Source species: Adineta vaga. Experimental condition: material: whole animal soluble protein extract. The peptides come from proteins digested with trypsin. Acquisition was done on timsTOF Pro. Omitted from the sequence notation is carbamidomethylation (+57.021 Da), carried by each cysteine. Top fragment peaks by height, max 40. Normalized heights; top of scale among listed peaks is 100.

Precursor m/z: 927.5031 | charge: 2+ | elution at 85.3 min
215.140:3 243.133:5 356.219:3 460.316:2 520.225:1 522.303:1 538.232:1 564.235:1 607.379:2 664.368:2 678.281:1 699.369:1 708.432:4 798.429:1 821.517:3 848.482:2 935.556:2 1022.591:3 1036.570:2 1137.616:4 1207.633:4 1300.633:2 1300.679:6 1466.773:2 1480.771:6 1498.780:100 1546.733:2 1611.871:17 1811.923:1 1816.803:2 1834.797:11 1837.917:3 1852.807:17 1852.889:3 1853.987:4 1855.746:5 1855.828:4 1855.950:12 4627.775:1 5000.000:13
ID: EIIPTYDSNLTFSLIK
Probability correct: 99%
Mods: none
Precursor mass error: +5.1 ppm
Share of listed intensity explained: 64%
Backbone bonds with an ion: 10 of 15
Peaks accounted for: y4 = 460.32, y5 = 607.38, y6 = 708.43, y7 = 821.52, y8 = 935.56, y9 = 1022.59, y10 = 1137.62, y11 = 1300.68, y13 = 1498.78, y14 = 1611.87, b2 = 243.13, b3 = 356.22, y13-H2O = 1480.77, b6-H2O = 699.37, a2 = 215.14, parent = 1853.99, internal PTYDS = 564.24